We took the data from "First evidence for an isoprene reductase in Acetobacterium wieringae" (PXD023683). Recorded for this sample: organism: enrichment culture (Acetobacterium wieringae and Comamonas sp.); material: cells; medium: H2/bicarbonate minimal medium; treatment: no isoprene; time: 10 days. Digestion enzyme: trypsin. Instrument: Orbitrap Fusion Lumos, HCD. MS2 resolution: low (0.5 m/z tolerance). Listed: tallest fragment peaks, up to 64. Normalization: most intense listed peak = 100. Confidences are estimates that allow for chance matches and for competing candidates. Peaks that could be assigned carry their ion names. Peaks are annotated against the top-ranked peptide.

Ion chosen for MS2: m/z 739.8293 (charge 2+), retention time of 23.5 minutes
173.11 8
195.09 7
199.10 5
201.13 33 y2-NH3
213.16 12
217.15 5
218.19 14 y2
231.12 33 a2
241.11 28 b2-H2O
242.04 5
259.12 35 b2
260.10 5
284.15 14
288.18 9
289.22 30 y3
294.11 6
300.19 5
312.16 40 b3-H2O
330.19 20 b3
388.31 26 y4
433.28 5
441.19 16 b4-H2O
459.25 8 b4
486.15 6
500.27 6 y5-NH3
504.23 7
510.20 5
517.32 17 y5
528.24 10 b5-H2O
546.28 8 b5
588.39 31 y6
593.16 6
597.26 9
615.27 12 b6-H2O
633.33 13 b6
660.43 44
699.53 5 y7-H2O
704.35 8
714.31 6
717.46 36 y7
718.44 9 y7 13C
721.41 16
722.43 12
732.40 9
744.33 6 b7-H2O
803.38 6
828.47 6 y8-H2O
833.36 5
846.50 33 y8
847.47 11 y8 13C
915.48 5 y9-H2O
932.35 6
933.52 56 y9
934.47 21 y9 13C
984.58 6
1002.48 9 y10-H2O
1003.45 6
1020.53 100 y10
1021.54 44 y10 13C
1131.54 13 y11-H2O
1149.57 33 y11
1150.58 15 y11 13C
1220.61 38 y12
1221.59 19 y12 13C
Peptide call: EEAESSEEAEVAAK, confident
Chemical formula: C59H95N15O29
Monoisotopic mass: 1477.6420 Da
Backbone bonds with an ion: 11 of 13
Measured neutral mass: 1477.644 Da
Order taken from the database: A13-K14